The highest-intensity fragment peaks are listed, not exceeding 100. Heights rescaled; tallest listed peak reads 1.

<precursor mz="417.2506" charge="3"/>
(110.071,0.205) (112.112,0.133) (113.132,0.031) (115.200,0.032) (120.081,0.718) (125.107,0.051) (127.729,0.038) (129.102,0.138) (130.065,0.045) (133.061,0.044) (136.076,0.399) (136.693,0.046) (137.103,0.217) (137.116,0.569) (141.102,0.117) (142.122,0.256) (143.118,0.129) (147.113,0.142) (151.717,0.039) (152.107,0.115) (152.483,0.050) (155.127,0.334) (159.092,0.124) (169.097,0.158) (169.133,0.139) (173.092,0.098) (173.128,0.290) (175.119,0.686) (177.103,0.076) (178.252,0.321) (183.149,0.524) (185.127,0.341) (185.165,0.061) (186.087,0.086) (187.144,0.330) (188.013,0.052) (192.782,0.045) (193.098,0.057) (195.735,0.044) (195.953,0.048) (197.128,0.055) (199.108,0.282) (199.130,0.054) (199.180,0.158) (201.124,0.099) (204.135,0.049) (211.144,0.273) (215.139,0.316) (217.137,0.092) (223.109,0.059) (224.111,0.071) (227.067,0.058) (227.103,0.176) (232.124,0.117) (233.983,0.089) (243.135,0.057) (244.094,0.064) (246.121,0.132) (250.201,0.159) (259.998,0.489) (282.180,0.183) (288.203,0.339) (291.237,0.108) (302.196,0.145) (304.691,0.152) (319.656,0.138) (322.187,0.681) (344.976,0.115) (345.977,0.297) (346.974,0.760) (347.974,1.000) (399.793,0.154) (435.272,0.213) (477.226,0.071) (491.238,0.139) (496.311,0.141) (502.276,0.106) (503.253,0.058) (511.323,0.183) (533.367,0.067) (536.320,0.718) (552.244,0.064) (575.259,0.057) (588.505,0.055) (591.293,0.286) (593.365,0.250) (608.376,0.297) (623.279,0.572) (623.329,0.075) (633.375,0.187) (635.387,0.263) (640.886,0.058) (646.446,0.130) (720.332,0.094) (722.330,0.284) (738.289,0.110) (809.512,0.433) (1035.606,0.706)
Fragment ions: 155.127 -> y1 +K[Label:13C(6)15N(2)], 291.237 -> y2 +K[Label:13C(6)15N(2)], 533.367 -> y4 +EL, 646.446 -> y5 +L, 809.512 -> y6 +Y, 1035.606 -> y8 +PE, 215.139 -> b2 +LT, 137.116 -> y1-H2O, 197.128 -> b2-H2O, 187.144 -> a2, 136.076 -> imm(Y)
Best hit: LTPEYLELK[Label:13C(6)15N(2)]K[Label:13C(6)15N(2)]
Posterior probability: 75%
Close rivals: none close
Precursor neutral mass: 1248.730 Da

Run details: The sample comes from Homo sapiens. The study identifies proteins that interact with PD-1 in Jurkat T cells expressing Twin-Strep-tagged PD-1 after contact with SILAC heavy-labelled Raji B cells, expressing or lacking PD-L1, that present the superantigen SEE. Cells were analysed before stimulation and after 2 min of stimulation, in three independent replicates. Jurkat-PD-1-OST cells mixed with SILAC heavy (Lys8/Arg10) Raji cells plus SEE, lysed in n-dodecyl-β-maltoside, Strep-Tactin affinity purification, trypsin digestion; Orbitrap Fusion Lumos HCD data-dependent acquisition. Recorded for this sample: strain: Jurkat T cells with heavy-labelled Raji B cells; material: PD-1-OST affinity-purified complexes from cell lysate; extract: Strep-Tactin affinity purification. Enzyme: trypsin. Source instrument: Orbitrap Fusion Lumos. Fragment m/z values are singly charged equivalents where a charge could be assigned, and as recorded otherwise.